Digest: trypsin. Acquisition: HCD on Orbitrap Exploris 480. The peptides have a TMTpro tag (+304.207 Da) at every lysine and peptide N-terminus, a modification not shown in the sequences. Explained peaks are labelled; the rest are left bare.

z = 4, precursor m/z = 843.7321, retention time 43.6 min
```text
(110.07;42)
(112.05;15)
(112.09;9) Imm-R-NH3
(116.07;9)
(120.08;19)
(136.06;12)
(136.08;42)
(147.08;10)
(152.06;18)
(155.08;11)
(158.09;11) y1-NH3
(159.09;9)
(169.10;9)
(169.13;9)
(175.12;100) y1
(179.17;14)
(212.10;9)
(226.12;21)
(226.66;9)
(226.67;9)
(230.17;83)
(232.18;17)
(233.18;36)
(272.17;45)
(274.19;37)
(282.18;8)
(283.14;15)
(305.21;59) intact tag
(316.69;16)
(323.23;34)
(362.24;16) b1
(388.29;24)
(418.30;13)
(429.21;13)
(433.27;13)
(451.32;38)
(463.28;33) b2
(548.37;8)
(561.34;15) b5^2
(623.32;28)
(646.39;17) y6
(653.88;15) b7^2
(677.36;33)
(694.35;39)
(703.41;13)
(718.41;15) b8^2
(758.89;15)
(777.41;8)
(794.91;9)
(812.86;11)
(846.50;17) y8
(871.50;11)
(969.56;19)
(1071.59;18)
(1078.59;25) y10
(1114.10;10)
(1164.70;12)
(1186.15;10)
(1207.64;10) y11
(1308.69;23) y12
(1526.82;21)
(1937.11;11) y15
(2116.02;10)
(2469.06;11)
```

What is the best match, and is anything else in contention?
  GTPEKANEPVKTETMTVSSLAIR [secure, 99%]

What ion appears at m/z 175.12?
At m/z 175.12: y1, corresponding to the last residue (R), charge 1+.

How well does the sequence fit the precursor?
The error is +1.2 ppm, given a calculated m/z of 843.7311.

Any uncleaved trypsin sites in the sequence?
2: after K5 and K11.